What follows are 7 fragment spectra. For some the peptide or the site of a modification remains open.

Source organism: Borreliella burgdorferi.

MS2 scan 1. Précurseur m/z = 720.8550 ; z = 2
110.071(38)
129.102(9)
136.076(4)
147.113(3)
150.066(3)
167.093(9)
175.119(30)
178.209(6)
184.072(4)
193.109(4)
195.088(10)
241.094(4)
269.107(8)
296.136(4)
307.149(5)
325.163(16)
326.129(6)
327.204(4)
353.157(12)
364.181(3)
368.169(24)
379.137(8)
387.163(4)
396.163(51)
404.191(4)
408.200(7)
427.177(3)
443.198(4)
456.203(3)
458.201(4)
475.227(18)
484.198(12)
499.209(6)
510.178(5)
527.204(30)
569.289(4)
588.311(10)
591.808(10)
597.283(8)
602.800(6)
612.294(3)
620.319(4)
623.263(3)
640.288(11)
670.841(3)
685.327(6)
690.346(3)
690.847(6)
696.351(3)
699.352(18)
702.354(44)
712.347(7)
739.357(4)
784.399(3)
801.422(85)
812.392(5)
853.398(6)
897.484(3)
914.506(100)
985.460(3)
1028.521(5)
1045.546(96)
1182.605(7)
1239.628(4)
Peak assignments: y1 (175.119) | y3 (404.191) | y4 (475.227) | y5 (588.311) | y6 (702.354) | y7 (801.422) | y8 (914.506) | y9 (1045.546) | y10 (1182.605) | y10²⁺ (591.808) | y11 (1239.628) | y11²⁺ (620.319) | y12²⁺ (670.841) | y3-NH3 (387.163) | y4-NH3 (458.201) | y6-NH3 (685.327) | y7-NH3 (784.399) | y8-NH3 (897.484) | y9-NH3 (1028.521) | int GH-CO (167.093) | int GH (195.088) | int HM (269.107) | int TGH (296.136) | int GHM (326.129) | int IVN (327.204) | int TGHM (427.177) | immonium H (110.071)
Possible sequences:
* (+42.01)-GTGHMIVNIANDR via the M+1 peak [strong, 90%]
Mods: acetylation on the N-terminus
Calculated mass: 1438.6987 Da
Backbone bonds with an ion: 11 of 12
Observed mass: 1439.695 Da (M+1 peak)
Stretches of unproven order: N11-D12

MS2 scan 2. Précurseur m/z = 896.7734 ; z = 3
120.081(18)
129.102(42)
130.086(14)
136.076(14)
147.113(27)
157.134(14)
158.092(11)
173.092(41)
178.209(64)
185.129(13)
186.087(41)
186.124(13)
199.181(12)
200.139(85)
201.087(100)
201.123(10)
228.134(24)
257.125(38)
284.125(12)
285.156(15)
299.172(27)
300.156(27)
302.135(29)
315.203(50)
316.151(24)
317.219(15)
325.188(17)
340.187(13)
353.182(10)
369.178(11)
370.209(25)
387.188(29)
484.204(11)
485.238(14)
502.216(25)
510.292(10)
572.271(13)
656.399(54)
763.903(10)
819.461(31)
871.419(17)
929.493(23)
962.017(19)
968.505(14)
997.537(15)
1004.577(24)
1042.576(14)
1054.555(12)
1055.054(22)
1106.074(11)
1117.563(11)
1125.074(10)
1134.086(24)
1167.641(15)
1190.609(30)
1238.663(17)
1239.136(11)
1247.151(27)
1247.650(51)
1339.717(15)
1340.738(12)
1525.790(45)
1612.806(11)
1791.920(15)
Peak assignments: nothing assigned
Possible sequences: no confident match
Observed mass: 2687.298 Da

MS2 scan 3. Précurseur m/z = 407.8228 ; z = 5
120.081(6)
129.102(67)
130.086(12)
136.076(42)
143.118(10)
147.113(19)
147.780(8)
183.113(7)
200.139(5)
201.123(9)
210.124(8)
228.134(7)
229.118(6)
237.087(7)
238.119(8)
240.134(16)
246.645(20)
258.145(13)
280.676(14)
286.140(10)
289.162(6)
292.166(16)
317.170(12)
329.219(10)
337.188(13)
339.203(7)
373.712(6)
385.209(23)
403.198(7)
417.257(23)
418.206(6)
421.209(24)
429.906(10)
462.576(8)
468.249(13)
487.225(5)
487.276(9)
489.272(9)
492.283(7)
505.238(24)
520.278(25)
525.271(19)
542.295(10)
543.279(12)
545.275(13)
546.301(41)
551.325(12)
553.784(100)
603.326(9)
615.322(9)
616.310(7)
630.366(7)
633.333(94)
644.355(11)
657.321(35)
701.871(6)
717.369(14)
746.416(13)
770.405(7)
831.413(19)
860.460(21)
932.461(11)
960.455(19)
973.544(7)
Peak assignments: nothing assigned
Possible sequences: unassigned
Observed mass: 2034.078 Da

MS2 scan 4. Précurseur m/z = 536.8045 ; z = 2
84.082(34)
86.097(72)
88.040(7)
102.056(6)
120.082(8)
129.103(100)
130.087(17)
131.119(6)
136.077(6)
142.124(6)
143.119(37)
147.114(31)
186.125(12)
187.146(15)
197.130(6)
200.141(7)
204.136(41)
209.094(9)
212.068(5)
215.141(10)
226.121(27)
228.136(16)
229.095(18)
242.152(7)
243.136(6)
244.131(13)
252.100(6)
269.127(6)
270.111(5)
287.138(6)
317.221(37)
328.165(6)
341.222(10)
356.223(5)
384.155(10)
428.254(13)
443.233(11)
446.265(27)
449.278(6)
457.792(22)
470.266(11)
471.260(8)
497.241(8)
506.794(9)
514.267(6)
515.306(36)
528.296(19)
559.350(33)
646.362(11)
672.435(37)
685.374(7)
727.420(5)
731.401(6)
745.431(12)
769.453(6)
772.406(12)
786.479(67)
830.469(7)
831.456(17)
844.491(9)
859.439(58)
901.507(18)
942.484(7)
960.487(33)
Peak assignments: y1 (147.114) | y2 (204.136) | y3 (317.221) | y4 (446.265) | y5 (559.350) | y6 (672.435) | y7 (786.479) | y8²⁺ (457.792) | y1-H2O (129.103) | y1-NH3 (130.087) | y2-H2O (186.125) | y4-H2O (428.254) | y7-NH3 (769.453) | y8-NH3²⁺ (449.278) | int NLI (341.222) | int LIE (356.223) | int NLIE (470.266) | immonium K-NH3 (84.082) | immonium L/I (86.097) | immonium D (88.040) | immonium E (102.056)
Possible sequences:
* (+42.01)-DKNLIELGK via the M+1 peak [strong, 90%]
Mods: acetylation on the N-terminus
Calculated mass: 1070.5972 Da
Backbone bonds with an ion: 8 of 8
Observed mass: 1071.594 Da (M+1 peak)
Stretches of unproven order: none

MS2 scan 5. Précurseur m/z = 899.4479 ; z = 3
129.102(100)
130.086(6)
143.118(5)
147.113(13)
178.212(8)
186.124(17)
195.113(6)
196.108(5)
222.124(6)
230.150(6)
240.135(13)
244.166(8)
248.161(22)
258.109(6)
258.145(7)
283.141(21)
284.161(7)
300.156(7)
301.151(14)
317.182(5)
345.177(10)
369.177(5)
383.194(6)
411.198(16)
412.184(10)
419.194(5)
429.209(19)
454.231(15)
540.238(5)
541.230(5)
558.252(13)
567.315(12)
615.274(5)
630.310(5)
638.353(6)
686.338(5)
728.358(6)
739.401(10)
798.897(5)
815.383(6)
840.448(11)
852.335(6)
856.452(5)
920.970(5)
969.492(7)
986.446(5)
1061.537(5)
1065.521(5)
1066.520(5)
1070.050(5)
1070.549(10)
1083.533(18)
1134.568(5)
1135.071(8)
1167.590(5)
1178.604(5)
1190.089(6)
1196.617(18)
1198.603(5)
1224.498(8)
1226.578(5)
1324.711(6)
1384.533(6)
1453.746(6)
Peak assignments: nothing assigned
Possible sequences: no reliable match
Observed mass: 2695.322 Da

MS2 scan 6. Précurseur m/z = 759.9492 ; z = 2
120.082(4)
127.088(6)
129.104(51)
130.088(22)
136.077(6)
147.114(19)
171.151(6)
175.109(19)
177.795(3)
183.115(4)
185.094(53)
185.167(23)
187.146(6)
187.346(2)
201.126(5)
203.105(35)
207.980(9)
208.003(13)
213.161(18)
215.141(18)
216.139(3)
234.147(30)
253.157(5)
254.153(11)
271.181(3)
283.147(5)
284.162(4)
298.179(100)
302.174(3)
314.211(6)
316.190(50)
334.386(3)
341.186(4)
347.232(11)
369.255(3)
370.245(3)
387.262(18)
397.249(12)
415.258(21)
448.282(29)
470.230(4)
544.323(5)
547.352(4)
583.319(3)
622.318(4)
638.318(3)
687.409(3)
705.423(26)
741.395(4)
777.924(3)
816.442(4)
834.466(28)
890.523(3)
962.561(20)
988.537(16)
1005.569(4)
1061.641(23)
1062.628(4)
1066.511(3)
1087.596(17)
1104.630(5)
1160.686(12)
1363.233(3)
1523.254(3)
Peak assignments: y1 (147.114) | y2 (234.147) | y3 (347.232) | y4 (448.282) | y5 (547.352) | y7 (705.423) | y8 (834.466) | b2 (203.105) | b3 (316.190) | b4 (415.258) | y1-H2O (129.104) | y1-NH3 (130.088) | y2-H2O (216.139) | y7-H2O (687.409) | b2-H2O (185.094) | b3-H2O (298.179) | b4-H2O (397.249) | a2 (175.109) | a4 (387.262) | int TV-H2O (183.115) | int LV-CO (185.167) | int TL-CO (187.146) | int TV (201.126) | int LV (213.161) | int TL (215.141) | int TVT-H2O (284.162) | int TVT (302.174) | int TLV (314.211) | int VVK(+42.01) (369.255)
Possible sequences:
* TTLVVK(+42.01)EGTVTLSK via the M+1 peak [strong, 90%]
* (+42.01)-TTLVVKEGTVTLSK via the M+1 peak [very weak, 10%]
The doubt is over which residue is modified.
Mods: acetylation on K6
Calculated mass: 1516.8712 Da
Backbone bonds with an ion: 10 of 13
Observed mass: 1517.884 Da (M+1 peak)
Stretches of unproven order: V5-K6, G8-T9

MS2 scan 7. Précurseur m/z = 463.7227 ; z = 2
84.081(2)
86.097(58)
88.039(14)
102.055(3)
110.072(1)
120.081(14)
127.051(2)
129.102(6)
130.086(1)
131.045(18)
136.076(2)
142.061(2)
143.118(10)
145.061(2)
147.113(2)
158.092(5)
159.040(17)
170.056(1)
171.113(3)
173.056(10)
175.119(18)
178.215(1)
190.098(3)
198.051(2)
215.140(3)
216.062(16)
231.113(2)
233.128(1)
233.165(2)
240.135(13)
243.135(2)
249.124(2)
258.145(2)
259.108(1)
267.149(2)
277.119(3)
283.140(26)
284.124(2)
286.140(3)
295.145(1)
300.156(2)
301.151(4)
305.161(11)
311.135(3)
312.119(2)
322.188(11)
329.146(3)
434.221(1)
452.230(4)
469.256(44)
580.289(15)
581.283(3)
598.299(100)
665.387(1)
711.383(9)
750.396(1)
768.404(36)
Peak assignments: y1 (175.119) | y2 (322.188) | y3 (469.256) | y4 (598.299) | y5 (711.383) | y6 (768.404) | y1-NH3 (158.092) | y2-NH3 (305.161) | y3-NH3 (452.230) | y4-H2O (580.289) | y6-H2O (750.396) | a3 (300.156) | int GL-CO (143.118) | int GL (171.113) | int LE-CO (215.140) | int LE (243.135) | int EF-CO (249.124) | int EF-H2O (259.108) | int FF-CO (267.149) | int EF (277.119) | int FF (295.145) | immonium L/I (86.097) | immonium D (88.039) | immonium E (102.055) | immonium F (120.081) | y4-H2O isotope (581.283)
Possible sequences:
* (+42.01)-DGLEFFR via the M+1 peak [strong, 90%]
Mods: acetylation on the N-terminus
Calculated mass: 924.4341 Da
Backbone bonds with an ion: 6 of 6
Observed mass: 925.431 Da (M+1 peak)
Stretches of unproven order: none